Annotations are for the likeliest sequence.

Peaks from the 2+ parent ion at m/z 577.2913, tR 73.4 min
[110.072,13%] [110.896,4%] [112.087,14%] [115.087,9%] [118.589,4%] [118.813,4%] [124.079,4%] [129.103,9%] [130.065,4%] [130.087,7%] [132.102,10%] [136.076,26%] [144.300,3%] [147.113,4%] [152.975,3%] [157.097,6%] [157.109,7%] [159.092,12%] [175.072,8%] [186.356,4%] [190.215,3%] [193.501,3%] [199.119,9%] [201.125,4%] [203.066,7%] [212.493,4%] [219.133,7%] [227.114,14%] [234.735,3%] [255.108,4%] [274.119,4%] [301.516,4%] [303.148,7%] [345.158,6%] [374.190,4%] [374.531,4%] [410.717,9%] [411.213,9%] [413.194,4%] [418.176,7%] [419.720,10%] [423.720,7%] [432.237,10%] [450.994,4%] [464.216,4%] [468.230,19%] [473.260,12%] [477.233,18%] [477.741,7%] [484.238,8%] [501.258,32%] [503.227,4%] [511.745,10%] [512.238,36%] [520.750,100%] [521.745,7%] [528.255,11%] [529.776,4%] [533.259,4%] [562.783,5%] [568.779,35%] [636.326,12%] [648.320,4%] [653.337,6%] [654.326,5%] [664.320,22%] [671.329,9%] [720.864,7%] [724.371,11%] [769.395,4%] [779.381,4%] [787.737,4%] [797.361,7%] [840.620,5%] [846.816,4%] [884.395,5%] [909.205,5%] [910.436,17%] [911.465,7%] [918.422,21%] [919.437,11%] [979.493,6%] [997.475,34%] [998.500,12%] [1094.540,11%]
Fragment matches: {"132.10": "y1", "219.13": "y2", "653.34": "y5", "724.37": "y6", "910.44": "y7", "997.48": "y8", "501.26": "b4", "664.32": "b5", "410.72": "b6²⁺", "468.23": "b7²⁺", "511.75": "b8²⁺", "201.13": "y2-H2O", "227.11": "b2-NH3", "413.19": "b3-NH3", "484.24": "b4-NH3", "918.42": "b7-NH3", "503.23": "b8-NH3²⁺", "473.26": "a4", "636.33": "a5", "568.78": "p-NH3²⁺", "345.16": "internal-SWA", "112.09": "immonium R-NH3", "136.08": "immonium Y", "159.09": "immonium W"}
Peptide: RSWAYRDSL
Estimated probability: 0.99
Modified residues: none | Chemical formula: C51H76N16O15 | Error: +0.4 ppm | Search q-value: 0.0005 | Measured neutral mass: 1152.568 Da | Residues the ladder does not order: none

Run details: The sample material stems from Homo sapiens. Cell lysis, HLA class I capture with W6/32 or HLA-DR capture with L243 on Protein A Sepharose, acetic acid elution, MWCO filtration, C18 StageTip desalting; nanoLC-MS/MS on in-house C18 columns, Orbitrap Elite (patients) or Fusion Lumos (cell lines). Sample details: material: peripheral blood mononuclear cells; clinical group: acute myeloid leukemia; extract: HLA-bound peptides (immunoprecipitation). Which protease was used? None; the peptides were measured undigested. Fragmented using HCD.